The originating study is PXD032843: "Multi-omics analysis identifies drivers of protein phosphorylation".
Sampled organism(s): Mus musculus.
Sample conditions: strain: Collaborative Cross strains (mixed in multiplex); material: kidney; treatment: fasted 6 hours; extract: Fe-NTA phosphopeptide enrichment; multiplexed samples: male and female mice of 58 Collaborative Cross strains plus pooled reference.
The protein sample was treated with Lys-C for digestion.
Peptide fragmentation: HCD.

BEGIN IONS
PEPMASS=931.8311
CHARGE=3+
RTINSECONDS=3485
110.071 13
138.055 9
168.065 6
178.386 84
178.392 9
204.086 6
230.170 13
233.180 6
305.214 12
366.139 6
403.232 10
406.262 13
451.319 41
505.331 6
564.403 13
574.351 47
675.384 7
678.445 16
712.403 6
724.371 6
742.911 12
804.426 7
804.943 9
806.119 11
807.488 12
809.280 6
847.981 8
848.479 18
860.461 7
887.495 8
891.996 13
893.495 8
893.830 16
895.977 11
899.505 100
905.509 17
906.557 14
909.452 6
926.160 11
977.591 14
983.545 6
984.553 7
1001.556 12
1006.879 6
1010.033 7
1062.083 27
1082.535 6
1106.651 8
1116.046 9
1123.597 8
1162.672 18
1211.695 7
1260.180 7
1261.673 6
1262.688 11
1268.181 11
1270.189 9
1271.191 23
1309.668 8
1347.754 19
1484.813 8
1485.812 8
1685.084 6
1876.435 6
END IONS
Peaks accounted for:
  451.319 y1 +K[TMTpro]
  564.403 y2 +L
  678.445 y3 +N
  807.488 y4 +E
  906.557 y5 +V
  977.591 y6 +A
  1162.672 y8 +GQ
  1347.754 y10 +GQ
  1484.813 y11 +H
  742.911 y11^2
  847.981 y13^2 +PI
  984.553 y16^2 +SVS
  406.262 b1 +[TMTpro]-T
  505.331 b2 +V
  1309.668 b10
  574.351 b3-H3PO4
  1001.556 b8-H3PO4
  1211.695 b10-H3PO4
  926.160 precursor-NH3^3
  110.071 imm(H)
  305.214 intact tag
  1485.812 y11 13C
Possible identities:
  [TMTpro]-TVS[Phospho]PGSVSPIHGQGQAVENLK[TMTpro], probability 0.95
Chemical formula: C106[13C]14H200N29[15N]4O40P
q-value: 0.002
Peptide ends: one end was not made by the enzyme